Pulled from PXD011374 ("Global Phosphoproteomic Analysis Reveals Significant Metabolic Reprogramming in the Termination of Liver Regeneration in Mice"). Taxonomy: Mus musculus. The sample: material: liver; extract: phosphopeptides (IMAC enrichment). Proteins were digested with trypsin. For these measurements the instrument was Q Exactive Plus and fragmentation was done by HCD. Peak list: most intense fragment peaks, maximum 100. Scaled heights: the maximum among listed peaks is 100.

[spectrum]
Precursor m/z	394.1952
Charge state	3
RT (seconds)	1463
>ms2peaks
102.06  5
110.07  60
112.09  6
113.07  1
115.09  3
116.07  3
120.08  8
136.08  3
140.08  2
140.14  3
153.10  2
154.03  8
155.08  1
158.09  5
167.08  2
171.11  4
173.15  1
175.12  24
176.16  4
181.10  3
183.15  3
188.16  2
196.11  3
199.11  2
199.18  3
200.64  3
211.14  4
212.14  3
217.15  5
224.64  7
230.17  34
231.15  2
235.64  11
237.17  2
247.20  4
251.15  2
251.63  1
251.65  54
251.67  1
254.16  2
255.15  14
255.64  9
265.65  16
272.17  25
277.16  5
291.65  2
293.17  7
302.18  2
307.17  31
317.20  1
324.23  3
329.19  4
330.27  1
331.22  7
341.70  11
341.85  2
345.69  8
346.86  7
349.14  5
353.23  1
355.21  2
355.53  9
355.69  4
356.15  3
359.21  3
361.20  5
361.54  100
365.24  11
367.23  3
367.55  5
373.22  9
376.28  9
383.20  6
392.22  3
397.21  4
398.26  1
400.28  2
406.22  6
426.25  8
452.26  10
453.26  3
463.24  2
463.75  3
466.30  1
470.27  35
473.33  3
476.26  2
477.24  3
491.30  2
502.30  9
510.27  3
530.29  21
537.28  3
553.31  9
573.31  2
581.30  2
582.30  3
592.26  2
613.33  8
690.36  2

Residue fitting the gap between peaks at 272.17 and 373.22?
The separation is 101.05, consistent with threonine (T) at residue mass 101.05.

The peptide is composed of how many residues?
Residue count: 7.

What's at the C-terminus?
R, that is, arginine.

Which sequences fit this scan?
(tmt)-YHT(ph)PTPR 99%

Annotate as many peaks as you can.
175.12 [y1]; 272.17 [y2]; 373.22 [y3]; 470.27 [y4]; 235.64 [y4++]; 530.29 [b2]; 265.65 [b2++]; 356.15 [b3++]; 158.09 [y1-NH3]; 254.16 [y2-H2O]; 255.15 [y2-NH3]; 355.21 [y3-H2O]; 452.26 [y4-H2O]; 553.31 [y5-H3PO4]; 277.16 [y5-H3PO4++]; 690.36 [y6-H3PO4]; 345.69 [y6-H3PO4++]; 613.33 [b3-H3PO4]; 307.17 [b3-H3PO4++]; 355.69 [b4-H3PO4++]; 406.22 [b5-H3PO4++]; 365.24 [a1]; 502.30 [a2]; 361.54 [precursor-H3PO4+++]; 171.11 [internal PT-CO]; 181.10 [internal PT-H2O]; 199.11 [internal PT]; 110.07 [immonium H]; 112.09 [immonium R-NH3]; 136.08 [immonium Y]; 230.17 [whole tag]

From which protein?
Protein transport protein Sec16B (Sec16b, Q91XT4), residues 104 to 110.

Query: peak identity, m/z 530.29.
m/z 530.29 is assigned as b2, that is, the first 2 residues (YH), charge 1+.

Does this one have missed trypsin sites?
It has none.